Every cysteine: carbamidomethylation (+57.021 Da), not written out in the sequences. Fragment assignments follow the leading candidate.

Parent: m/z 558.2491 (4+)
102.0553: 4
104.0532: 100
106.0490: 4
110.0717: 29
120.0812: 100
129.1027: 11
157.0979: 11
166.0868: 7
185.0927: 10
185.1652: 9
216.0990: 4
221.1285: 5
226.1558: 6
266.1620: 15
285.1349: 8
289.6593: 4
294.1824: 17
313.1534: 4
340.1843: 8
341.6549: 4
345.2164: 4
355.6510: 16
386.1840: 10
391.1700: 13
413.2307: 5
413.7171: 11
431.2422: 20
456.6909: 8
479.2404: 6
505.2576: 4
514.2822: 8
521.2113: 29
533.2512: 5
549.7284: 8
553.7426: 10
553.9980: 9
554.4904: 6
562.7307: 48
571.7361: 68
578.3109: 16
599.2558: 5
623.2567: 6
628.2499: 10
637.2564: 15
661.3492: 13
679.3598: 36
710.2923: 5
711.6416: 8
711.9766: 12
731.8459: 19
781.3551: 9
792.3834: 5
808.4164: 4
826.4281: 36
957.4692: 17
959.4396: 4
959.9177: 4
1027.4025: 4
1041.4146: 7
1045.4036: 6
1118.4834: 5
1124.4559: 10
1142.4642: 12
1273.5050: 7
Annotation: y1 +F 166.0868; y2 +K 294.1824; y3 +H 431.2422; y4 +F 578.3109; y4++ 289.6593; y5 +T 679.3598; y5++ 340.1843; y6 +F 826.4281; y6++ 413.7171; y7 +M 957.4692; y7++ 479.2404; y17+++ 711.6416; b2 +PS 185.0927; b3 +Q 313.1534; b6 +MEH 710.2923; b6++ 355.6510; b7++ +A 391.1700; b8++ +M 456.6909; b9 +E 1041.4146; b9++ 521.2113; b10 +T 1142.4642; b10++ 571.7361; b11 +M 1273.5050; b11++ 637.2564; y3-H2O 413.2307; y5-H2O 661.3492; y6-H2O 808.4164; b10-H2O 1124.4559; b10-H2O++ 562.7307; b11-H2O++ 628.2499; a2 157.0979; p-H2O++++ 553.7426; int SQ 216.0990; int HK 266.1620; int FH 285.1349; int TFH 386.1840; int TFHK 514.2822; int FTFH 533.2512; Imm-E 102.0553; Imm-M 104.0532; Imm-H 110.0717; Imm-F 120.0812; p-H2O++++ M+1 553.9980; y17+++ M+1 711.9766
Best match: PSQMEHAMETMMFTFHKF
Match probability: 99%
Modifications: none
Molecular formula: C99H144N24O27S4
Error: +7.0 ppm
Share of listed intensity explained: 86%
Bonds covered: 15 of 17
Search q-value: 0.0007
Observed mass: 2228.967 Da
Specificity: one end was not made by the enzyme
Residues the ladder does not order: M4-H6

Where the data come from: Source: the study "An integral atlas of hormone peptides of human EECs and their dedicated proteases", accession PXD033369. Origin (species): Homo sapiens. Lysates: urea lysis, methanol/chloroform peptide extraction; supernatants acidified. Reduction/alkylation, Oasis HLB SPE. Nano-LC C18 (Poroshell 50 cm), 95 min gradient, Orbitrap Exploris 480 DDA, stepped HCD. Recorded for this sample: genotype: PCSK1 knockout. The proteins were cleaved with trypsin. Mass spectrometer used: Orbitrap Exploris 480.